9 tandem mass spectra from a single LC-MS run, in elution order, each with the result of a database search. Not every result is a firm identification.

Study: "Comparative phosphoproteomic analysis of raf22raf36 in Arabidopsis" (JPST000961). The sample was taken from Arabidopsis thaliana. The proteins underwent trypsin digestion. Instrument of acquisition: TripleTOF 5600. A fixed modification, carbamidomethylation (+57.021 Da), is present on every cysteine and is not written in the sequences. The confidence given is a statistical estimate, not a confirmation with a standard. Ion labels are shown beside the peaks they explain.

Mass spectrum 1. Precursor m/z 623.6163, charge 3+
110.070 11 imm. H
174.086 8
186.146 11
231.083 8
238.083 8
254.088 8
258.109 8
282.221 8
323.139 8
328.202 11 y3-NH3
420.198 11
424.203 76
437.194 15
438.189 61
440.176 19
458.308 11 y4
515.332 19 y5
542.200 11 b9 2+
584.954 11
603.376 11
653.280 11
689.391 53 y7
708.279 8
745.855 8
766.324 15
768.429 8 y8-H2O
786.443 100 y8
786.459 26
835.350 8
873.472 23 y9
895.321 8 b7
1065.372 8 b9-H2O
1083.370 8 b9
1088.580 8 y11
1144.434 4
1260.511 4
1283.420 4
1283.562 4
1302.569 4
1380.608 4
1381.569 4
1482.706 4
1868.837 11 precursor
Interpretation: NS[Phospho]SFQHNTSPSSGIGIR - 45% or NSS[Phospho]FQHNTSPSSGIGIR - 40%

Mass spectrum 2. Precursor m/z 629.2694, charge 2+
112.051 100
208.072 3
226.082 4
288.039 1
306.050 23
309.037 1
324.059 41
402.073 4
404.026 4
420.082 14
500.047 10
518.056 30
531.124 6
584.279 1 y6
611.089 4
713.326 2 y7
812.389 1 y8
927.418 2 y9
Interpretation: DSQDVEGGEHGK - 90%
Modifications: none | Molecular formula: C49H76N16O23 | Explained intensity: 2% | Cleavages seen: 4 of 11 | Stretches of unproven order: D1-Q3, G7-K12

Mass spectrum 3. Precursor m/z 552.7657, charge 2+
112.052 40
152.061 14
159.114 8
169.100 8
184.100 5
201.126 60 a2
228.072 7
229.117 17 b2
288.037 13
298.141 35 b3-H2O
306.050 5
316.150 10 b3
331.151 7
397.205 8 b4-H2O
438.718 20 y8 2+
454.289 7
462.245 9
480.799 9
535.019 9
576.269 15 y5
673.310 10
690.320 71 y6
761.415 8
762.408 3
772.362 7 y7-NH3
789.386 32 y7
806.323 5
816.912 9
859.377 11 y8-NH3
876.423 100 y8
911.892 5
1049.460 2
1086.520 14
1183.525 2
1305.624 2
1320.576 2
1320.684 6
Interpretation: DLSVNNNNSK - 90%
Modifications: none | Molecular formula: C43H73N15O19 | Explained intensity: 65% | Cleavages seen: 4 of 9 | Stretches of unproven order: D1-L2, N6-K10

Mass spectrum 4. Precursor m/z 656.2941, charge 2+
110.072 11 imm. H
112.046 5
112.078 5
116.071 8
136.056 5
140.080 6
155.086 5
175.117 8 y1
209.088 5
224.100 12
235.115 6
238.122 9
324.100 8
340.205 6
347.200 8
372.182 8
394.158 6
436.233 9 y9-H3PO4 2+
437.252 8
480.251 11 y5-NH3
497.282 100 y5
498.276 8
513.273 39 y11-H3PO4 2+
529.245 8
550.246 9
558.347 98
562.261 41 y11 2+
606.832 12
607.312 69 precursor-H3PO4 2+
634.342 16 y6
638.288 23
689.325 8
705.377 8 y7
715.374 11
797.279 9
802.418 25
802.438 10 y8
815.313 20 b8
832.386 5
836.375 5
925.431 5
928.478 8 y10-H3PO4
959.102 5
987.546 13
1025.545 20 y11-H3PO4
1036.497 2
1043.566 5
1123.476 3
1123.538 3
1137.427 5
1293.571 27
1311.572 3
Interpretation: STPGS[Phospho]PAHPPGAR - 99%
Modifications: phosphorylation on S5 | Molecular formula: C52H83N18O20P | Explained intensity: 48% | Cleavages seen: 6 of 12 | Stretches of unproven order: S1-T2, P3-S5, P9-A12

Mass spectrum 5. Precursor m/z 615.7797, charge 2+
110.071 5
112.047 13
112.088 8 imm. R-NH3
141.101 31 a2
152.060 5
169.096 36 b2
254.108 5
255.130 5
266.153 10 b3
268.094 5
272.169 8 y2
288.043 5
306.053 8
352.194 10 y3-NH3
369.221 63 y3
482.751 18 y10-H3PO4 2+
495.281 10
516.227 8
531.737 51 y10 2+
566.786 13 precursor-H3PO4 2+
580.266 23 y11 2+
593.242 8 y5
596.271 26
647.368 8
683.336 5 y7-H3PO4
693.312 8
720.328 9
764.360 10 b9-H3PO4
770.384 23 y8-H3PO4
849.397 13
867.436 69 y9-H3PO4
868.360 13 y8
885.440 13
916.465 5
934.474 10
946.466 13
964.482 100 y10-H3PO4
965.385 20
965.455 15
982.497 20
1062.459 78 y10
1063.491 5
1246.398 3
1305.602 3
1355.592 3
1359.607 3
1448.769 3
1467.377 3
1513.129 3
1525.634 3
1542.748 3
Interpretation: APPPSSTGS[Phospho]PPR - 90%
Modifications: phosphorylation on S9 | Molecular formula: C49H80N15O20P | Explained intensity: 69% | Cleavages seen: 7 of 11 | Stretches of unproven order: S5-T7, G8-S9, P11-R12

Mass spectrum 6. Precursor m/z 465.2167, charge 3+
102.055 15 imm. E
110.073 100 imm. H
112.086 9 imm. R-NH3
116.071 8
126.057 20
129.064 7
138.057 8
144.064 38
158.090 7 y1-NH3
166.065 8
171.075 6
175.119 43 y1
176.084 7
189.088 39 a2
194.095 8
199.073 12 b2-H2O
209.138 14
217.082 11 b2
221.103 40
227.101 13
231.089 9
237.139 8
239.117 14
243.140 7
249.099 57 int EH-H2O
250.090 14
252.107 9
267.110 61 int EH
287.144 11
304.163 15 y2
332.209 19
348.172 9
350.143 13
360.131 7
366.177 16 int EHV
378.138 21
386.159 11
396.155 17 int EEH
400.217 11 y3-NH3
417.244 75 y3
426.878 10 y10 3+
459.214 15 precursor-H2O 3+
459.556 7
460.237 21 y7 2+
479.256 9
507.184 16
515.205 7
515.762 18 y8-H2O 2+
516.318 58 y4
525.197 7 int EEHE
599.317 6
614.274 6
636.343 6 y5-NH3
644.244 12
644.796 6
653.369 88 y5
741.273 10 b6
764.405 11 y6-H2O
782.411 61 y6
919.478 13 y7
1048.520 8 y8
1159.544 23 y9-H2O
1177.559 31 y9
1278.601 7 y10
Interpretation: DTEEHEHVLER - 99%
Modifications: none | Molecular formula: C57H88N18O23 | Explained intensity: 69% | Cleavages seen: 10 of 10 | Stretches of unproven order: none

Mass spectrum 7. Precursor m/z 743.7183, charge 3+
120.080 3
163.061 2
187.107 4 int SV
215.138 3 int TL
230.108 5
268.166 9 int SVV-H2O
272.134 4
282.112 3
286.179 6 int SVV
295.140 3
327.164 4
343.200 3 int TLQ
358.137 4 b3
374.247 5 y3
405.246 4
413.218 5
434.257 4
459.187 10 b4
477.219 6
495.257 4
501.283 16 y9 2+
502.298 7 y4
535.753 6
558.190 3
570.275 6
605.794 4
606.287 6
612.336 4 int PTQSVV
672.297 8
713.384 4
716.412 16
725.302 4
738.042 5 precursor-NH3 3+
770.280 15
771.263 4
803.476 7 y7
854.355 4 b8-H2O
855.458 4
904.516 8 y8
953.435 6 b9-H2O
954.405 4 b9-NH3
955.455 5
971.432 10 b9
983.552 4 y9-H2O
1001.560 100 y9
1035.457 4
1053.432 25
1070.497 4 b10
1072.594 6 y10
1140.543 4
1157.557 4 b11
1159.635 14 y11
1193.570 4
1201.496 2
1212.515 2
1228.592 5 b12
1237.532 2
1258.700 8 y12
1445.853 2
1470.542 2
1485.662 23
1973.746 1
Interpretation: DNQTPTQSVVSAPTSTLQNLK - 99%
Modifications: none | Molecular formula: C93H157N27O36 | Explained intensity: 56% | Cleavages seen: 10 of 20 | Stretches of unproven order: D1-Q3, P5-V9, S15-L17, N19-K21

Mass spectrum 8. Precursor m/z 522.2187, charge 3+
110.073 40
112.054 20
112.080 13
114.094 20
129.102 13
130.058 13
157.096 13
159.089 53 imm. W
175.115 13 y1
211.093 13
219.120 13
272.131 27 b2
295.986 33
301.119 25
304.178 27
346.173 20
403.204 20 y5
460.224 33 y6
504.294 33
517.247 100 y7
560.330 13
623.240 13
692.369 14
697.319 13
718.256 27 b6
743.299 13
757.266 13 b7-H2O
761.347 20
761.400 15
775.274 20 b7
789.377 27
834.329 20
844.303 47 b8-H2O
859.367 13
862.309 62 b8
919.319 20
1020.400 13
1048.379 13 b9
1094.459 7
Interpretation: DREDSDGSWGGGGGGR - 90%
Modifications: none | Molecular formula: C60H89N23O27 | Explained intensity: 46% | Cleavages seen: 8 of 15 | Stretches of unproven order: D1-R2, E3-D6

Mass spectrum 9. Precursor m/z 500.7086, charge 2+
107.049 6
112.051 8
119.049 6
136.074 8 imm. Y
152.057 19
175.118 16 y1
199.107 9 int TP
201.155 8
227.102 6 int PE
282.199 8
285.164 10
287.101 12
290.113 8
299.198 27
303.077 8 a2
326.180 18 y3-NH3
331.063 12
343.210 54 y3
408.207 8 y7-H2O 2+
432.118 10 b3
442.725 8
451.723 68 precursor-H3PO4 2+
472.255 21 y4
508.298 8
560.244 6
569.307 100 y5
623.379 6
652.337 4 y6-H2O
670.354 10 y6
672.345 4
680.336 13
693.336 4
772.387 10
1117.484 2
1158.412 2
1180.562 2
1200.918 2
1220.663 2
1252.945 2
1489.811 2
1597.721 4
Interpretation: S[Phospho]YTPEPAR - 75% or SY[Phospho]TPEPAR - 20%